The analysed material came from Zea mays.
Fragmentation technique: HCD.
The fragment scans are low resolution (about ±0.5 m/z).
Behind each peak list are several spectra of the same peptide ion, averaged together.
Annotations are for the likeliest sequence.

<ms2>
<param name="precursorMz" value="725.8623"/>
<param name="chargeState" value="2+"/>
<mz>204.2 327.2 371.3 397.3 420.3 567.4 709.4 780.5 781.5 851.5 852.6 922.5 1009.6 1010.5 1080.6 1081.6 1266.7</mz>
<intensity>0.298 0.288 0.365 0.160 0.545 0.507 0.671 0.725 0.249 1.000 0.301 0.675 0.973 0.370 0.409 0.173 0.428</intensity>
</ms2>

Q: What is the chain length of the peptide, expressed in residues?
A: Peptide length = 16 residues.

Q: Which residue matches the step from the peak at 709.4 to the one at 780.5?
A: Delta = 71.1; match: alanine (A) (residue mass 71.0).

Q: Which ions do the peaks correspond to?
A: 204.2 (y2 +GK); 420.3 (y4 +SE); 567.4 (y5 +F); 709.4 (y7 +AA); 780.5 (y8 +A); 851.5 (y9 +A); 922.5 (y10 +A); 1009.6 (y11 +S); 1080.6 (y12 +A); 1266.7 (y14 +AD); 371.3 (b4); 781.5 (y8 iso1); 852.6 (y9 iso1); 1010.5 (y11 iso1); 1081.6 (y12 iso1)

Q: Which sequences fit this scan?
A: ALADASAAAAAFSEGK
Probability: 99%